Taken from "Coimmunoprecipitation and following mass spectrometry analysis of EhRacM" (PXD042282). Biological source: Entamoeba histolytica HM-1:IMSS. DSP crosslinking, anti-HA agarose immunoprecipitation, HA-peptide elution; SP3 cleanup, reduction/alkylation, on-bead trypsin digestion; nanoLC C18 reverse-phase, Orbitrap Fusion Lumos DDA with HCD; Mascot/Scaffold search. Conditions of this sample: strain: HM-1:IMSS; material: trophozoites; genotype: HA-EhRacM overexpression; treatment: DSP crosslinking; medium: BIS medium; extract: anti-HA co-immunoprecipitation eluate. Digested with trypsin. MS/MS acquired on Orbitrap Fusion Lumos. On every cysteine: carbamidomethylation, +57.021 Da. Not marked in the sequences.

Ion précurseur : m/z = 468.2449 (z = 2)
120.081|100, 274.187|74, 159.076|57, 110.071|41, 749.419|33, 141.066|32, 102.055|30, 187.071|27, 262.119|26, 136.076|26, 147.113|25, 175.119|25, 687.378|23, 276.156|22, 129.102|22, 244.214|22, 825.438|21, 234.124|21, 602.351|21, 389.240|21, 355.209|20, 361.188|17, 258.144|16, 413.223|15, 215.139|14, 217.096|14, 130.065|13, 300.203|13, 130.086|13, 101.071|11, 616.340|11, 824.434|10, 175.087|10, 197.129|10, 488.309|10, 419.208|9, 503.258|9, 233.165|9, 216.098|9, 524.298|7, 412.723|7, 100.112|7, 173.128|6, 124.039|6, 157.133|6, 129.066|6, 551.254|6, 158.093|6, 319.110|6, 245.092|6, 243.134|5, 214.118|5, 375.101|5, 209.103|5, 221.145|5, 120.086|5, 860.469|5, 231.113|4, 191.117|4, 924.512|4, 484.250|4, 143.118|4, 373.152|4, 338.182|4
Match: GEFNVIEK, probability 99%
Formula: C42H66N10O14
Calculated mass: 934.4760 Da
Share of listed intensity explained: 40%
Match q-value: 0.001
From protein: Protein farnesyltransferase/geranylgeranyltransferase type-1 subunit alpha (EHI_074760, A0A8U0WPZ6)
Protein positions: 200-207
Species: Entamoeba histolytica
Labelled peaks:
102.06: immonium E
120.08: immonium F
129.10: y1-18
130.09: y1-17
147.11: y1
159.08: a2
187.07: b2
258.14: y2-18
276.16: y2
361.19: FNV internal
389.24: y3
488.31: y4
602.35: y5
749.42: y6
Probably mixed in: NFNTVHALNDVR, 3+, precursor 467.24. Ions: y1 175.12, b2 262.12, y2 274.19, y4 503.26, y5 616.34, y6 687.38, y7 824.43